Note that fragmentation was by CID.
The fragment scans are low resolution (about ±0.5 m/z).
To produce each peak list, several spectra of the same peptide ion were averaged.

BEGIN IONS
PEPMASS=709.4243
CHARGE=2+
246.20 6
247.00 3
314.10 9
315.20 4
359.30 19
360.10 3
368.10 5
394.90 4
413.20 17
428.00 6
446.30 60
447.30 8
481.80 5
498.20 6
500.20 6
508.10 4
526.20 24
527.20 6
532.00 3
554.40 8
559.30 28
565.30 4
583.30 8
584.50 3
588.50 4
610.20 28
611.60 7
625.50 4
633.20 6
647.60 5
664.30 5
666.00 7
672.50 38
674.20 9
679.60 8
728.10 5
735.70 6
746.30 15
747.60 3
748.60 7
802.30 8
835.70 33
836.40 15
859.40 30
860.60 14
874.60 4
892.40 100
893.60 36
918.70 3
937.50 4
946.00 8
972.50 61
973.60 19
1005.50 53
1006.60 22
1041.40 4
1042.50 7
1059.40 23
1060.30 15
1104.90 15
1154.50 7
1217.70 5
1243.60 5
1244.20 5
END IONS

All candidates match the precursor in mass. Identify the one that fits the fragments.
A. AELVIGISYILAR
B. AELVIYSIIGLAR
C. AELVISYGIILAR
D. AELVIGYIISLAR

Option D: AELVIGYIISLAR.

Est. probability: 99%
Annotation: y2 at 246.20; b3 at 314.10; y3 at 359.30; y3 13C at 360.10; b4 at 413.20; y4 at 446.30; y4 13C at 447.30; a5 at 498.20; b5 at 526.20; b5 13C at 527.20; y5 at 559.30; b6-H2O at 565.30; b6 at 583.30; y6 at 672.50; y12(2+) at 674.20; b7 at 746.30; y7 at 835.70; b8 at 859.40; b8 13C at 860.60; y8-H2O at 874.60; y8 at 892.40; y8 13C at 893.60; b9 at 972.50; b9 13C at 973.60; y9 at 1005.50; y9 13C at 1006.60; b10-H2O at 1041.40; b10 at 1059.40; b10 13C at 1060.30; y10 at 1104.90; b11-H2O at 1154.50; y11 at 1217.70; b12 at 1243.60